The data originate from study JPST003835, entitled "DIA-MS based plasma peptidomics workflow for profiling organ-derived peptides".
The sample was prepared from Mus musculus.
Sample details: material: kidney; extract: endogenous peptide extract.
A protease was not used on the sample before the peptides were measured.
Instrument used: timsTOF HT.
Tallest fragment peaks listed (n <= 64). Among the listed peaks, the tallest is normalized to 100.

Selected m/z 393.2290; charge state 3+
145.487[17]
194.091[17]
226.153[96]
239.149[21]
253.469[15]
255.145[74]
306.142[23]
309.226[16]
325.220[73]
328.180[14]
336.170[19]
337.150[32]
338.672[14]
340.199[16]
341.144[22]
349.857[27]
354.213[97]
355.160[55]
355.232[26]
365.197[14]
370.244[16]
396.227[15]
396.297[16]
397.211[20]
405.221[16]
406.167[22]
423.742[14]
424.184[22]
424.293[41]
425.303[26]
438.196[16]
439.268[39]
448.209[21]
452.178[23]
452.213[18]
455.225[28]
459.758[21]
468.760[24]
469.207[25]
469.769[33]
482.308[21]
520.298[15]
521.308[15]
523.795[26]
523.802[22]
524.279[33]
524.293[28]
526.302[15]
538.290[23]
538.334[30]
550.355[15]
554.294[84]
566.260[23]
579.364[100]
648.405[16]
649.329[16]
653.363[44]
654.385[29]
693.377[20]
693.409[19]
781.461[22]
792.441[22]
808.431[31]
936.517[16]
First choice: IQKDNPKVVH - near certain, 99%
Elemental formula: C52H88N16O15
Mass error: +3.1 ppm
Bonds covered: 7 of 9
Taxon: Mus musculus
Measured neutral mass: 1176.665 Da
Order not shown by the fragments: I1-Q2, V9-H10
Peak identities: y5 = 579.364; y3 = 354.213; y2 = 255.145; internal PKV = 325.220; internal PKVV = 424.293; internal NPKV = 439.268; y9-NH3^2 = 524.279; y7 = 808.431; internal KDNP = 455.225; y9-H2O^2 M+1 = 524.293; y9-H2O^2 = 523.795; y8^2 = 468.760; y8-H2O^2 = 459.758; y4 = 482.308; y6 = 693.409; y8 = 936.517; internal NPK = 340.199; b3 = 370.244